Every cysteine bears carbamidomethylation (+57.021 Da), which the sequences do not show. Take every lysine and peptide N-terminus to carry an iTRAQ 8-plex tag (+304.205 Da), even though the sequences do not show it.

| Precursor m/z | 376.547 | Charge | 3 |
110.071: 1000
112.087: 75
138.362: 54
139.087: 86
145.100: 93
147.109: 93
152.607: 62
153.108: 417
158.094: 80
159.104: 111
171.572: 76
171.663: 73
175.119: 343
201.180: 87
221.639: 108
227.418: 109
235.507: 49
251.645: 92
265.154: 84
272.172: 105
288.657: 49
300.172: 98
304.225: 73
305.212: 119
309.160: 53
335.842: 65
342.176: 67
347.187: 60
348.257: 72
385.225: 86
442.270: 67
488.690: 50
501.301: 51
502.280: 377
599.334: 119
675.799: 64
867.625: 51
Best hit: HSPPMVR [fairly confident, 85%]
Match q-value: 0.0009
Measured neutral mass: 1126.619 Da
Labelled peaks:
110.071: 1000 <imm. H>
112.087: 75 <imm. R-17>
138.362: 54 <?>
139.087: 86 <?>
145.100: 93 <?>
147.109: 93 <?>
152.607: 62 <?>
153.108: 417 <?>
158.094: 80 <y1-17>
159.104: 111 <?>
171.572: 76 <?>
171.663: 73 <?>
175.119: 343 <y1>
201.180: 87 <?>
221.639: 108 <b1^2+>
227.418: 109 <?>
235.507: 49 <?>
251.645: 92 <y4^2+>
265.154: 84 <b2^2+>
272.172: 105 <?>
288.657: 49 <?>
300.172: 98 <y5^2+>
304.225: 73 <?>
305.212: 119 <intact tag>
309.160: 53 <?>
335.842: 65 <?>
342.176: 67 <?>
347.187: 60 <?>
348.257: 72 <?>
385.225: 86 <?>
442.270: 67 <b1>
488.690: 50 <?>
501.301: 51 <a2>
502.280: 377 <y4>
599.334: 119 <y5>
675.799: 64 <?>
867.625: 51 <?>

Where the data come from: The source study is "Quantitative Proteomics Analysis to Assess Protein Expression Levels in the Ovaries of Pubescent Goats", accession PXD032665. Sample from Capra hircus. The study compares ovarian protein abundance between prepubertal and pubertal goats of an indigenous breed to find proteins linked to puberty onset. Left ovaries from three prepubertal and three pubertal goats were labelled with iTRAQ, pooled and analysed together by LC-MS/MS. The sample: strain: Anhui white goat; material: ovary; itraq mix: prepubertal and pubertal ovaries. Enzyme: trypsin. Instrument for these spectra: Q Exactive HF.